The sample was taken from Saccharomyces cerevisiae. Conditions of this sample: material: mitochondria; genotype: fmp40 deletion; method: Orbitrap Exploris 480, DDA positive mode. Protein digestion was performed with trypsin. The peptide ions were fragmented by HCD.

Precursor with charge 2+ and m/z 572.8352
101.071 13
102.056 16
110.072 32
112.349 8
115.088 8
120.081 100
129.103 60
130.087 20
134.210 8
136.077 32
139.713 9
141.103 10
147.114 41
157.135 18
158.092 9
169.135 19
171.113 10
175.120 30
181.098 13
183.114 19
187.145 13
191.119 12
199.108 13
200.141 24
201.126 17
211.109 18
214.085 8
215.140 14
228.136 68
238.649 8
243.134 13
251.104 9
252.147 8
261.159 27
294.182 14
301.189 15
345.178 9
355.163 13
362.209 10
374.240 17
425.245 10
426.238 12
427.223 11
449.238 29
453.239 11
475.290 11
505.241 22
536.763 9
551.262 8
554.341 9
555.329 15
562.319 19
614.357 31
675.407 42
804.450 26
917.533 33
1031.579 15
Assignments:
147.114 → y1 +K
362.209 → y3 +NT
449.238 → y4 +S
562.319 → y5 +L
675.407 → y6 +L
804.450 → y7 +E
917.533 → y8 +L
1031.579 → y9 +N
228.136 → b2 +IN
129.103 → y1-H2O
130.087 → y1-NH3
345.178 → y3-NH3
211.109 → b2-NH3
453.239 → b4-NH3
200.141 → a2
102.056 → E immonium
ID: INLELLSNTK
ID confidence: very high, 99%
Other contenders: none found
PTMs: none | Formula: C50H89N13O17 | Calculated monoisotopic mass: 1143.6499 Da | Precursor error: +5.2 ppm | Backbone bonds with an ion: 8 of 9 | From protein: Increased recombination centers protein 19 (IRC19, Q07843) | Protein's organism: Saccharomyces cerevisiae | Observed mass: 1143.656 Da | Residues the ladder does not order: N8-T9